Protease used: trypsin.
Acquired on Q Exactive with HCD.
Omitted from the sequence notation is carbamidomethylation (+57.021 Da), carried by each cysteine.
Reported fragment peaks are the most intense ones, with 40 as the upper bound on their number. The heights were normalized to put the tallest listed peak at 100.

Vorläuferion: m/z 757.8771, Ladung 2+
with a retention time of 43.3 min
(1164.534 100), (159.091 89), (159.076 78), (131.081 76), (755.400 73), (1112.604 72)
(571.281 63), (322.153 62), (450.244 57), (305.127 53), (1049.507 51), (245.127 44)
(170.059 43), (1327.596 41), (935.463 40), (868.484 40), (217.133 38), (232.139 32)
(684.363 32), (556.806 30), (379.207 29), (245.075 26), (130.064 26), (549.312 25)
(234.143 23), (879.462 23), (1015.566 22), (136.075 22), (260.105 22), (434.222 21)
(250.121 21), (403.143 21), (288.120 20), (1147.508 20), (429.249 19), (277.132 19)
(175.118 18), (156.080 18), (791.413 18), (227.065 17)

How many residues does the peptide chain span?
14 amino acid residues.

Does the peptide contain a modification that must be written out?
Modifications to report: none.

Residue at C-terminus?
Lysine, K.

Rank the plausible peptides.
SAEDPFIAIHAESK
Match probability: 99%

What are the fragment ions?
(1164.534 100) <unassigned>, (159.091 89) <unassigned>, (159.076 78) <b2>, (131.081 76) <a2>, (755.400 73) <y7>, (1112.604 72) <y10>
(571.281 63) <y5>, (322.153 62) <unassigned>, (450.244 57) <unassigned>, (305.127 53) <unassigned>, (1049.507 51) <unassigned>, (245.127 44) <unassigned>
(170.059 43) <unassigned>, (1327.596 41) <unassigned>, (935.463 40) <unassigned>, (868.484 40) <y8>, (217.133 38) <unassigned>, (232.139 32) <unassigned>
(684.363 32) <y6>, (556.806 30) <y10 2+>, (379.207 29) <unassigned>, (245.075 26) <unassigned>, (130.064 26) <unassigned>, (549.312 25) <unassigned>
(234.143 23) <y2>, (879.462 23) <unassigned>, (1015.566 22) <unassigned>, (136.075 22) <unassigned>, (260.105 22) <unassigned>, (434.222 21) <y4>
(250.121 21) <unassigned>, (403.143 21) <b4>, (288.120 20) <b3>, (1147.508 20) <unassigned>, (429.249 19) <PFIA internal>, (277.132 19) <unassigned>
(175.118 18) <unassigned>, (156.080 18) <unassigned>, (791.413 18) <unassigned>, (227.065 17) <unassigned>

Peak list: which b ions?
b2, b3 and b4.

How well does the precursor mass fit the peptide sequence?
The mass error is -1.1 ppm, as the calculated m/z is 757.8779.

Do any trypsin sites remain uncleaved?
None.